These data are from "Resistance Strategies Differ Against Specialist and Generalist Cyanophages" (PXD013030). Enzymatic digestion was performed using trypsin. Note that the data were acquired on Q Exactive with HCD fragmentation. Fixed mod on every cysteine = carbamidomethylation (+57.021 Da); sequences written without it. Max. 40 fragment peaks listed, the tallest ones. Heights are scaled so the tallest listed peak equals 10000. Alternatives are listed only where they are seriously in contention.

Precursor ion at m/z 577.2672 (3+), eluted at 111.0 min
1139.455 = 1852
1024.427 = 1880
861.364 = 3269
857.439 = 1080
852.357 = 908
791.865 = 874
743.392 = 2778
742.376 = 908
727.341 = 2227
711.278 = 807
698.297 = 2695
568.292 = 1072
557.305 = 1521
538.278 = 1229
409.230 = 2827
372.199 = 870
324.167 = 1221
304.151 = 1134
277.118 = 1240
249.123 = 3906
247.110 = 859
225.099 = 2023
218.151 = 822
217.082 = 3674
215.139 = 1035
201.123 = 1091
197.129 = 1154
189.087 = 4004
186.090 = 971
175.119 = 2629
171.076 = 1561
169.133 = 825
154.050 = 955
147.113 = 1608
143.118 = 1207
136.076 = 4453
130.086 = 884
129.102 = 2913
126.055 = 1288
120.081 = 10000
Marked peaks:
- 120.081: F immonium
- 129.102: y1-H2O+
- 130.086: y1-NH3+
- 147.113: y1+
- 201.123: y2-NH3+
- 218.151: y2+
- 249.123: a2+
- 277.118: b2+
- 372.199: y7++
- 727.341: y14++
- 743.392: y7+
- 791.865: y15++
- 857.439: y8+
Suggested sequence: FEGDGHMVNPGEEIAK (strong, 90%)
Mass error: +1.2 ppm; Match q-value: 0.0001; Neutral mass: 1728.780 Da; Stretches of unproven order: G3-V8, P10-I14